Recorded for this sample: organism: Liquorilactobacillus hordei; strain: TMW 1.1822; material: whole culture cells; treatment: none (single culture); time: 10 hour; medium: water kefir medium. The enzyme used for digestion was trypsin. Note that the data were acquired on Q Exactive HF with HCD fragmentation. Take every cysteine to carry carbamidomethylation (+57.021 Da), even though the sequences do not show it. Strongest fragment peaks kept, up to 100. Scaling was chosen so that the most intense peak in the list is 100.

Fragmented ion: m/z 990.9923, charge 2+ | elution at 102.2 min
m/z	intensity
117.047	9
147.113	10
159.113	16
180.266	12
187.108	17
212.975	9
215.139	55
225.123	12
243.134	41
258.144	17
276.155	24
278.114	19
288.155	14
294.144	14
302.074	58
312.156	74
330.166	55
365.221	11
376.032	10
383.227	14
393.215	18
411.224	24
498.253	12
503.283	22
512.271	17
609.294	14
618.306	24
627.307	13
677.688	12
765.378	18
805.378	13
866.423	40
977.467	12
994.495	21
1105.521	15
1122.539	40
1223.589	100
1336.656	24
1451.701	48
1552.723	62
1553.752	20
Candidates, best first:
1. ELSVTDLTQQTFDNIEK - 0.99
Calculated mass: 1979.9688 Da; Cleavages seen: 13 of 16; Species: Liquorilactobacillus hordei; Precursor neutral mass: 1979.970 Da; Stretches of unproven order: E1-L2, V4-T5, N14-I15
Ions assigned:
147.113 → y1+
159.113 → int(SV-CO)
187.108 → int(SV)
215.139 → a2+
225.123 → b2-H2O+
243.134 → b2+
258.144 → y2-H2O+
276.155 → y2+
288.155 → int(SVT)
312.156 → b3-H2O+
330.166 → b3+
411.224 → b4-H2O+
503.283 → y4+
512.271 → b5-H2O+
618.306 → y5+
765.378 → y6+
866.423 → y7+
977.467 → y8-NH3+
994.495 → y8+
1105.521 → y9-NH3+
1122.539 → y9+
1223.589 → y10+
1336.656 → y11+
1451.701 → y12+